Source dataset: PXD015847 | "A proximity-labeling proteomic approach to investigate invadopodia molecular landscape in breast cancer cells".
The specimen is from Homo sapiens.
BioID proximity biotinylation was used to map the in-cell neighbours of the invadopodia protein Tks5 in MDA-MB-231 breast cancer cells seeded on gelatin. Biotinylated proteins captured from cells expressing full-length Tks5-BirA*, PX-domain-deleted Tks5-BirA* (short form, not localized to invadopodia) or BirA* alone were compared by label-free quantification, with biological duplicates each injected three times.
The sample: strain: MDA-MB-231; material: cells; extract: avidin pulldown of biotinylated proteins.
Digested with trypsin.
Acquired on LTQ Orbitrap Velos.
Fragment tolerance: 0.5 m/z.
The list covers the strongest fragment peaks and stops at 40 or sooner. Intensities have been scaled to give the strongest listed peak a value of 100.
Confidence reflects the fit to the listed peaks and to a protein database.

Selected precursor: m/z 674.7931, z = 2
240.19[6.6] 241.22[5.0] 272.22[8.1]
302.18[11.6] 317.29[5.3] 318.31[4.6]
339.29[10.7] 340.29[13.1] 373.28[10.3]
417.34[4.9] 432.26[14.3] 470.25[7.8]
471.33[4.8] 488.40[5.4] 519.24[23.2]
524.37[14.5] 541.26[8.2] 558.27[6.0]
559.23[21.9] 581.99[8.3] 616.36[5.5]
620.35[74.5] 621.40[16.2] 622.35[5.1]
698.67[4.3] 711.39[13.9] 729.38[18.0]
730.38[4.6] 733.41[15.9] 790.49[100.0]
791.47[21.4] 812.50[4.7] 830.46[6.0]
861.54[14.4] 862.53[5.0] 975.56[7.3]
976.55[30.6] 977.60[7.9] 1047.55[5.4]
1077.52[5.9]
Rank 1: DADAN(+0.98)AGLTSC(+57.02)PR
Posterior probability: 0.98
Formula: C52H85N17O23S | Precursor error: -0.6 ppm | Matched intensity: 85% | Bond coverage: 10 of 12 | Source protein: SH3 and PX domain-containing protein 2A (SH3PXD2A, Q5TCZ1) | Position in protein: 739-751 | Protein's organism: Homo sapiens | Neutral mass: 1347.572 Da | Residues the ladder does not order: D1-A2, P12-R13
Peaks accounted for:
mz,ion
272.22,y2
302.18,b3
373.28,b4
432.26,y3
470.25,b5-H2O
519.24,y4
524.37,y10(2+)
541.26,b6-H2O
559.23,b6
581.99,y11(2+)
616.36,b7
620.35,y5
621.40,y5 iso1
711.39,b8-H2O
729.38,b8
730.38,b8 iso1
733.41,y6
790.49,y7
791.47,y7 iso1
812.50,b9-H2O
830.46,b9
861.54,y8
862.53,y8 iso1
976.55,y9
977.60,y9 iso1
1047.55,y10
1077.52,b11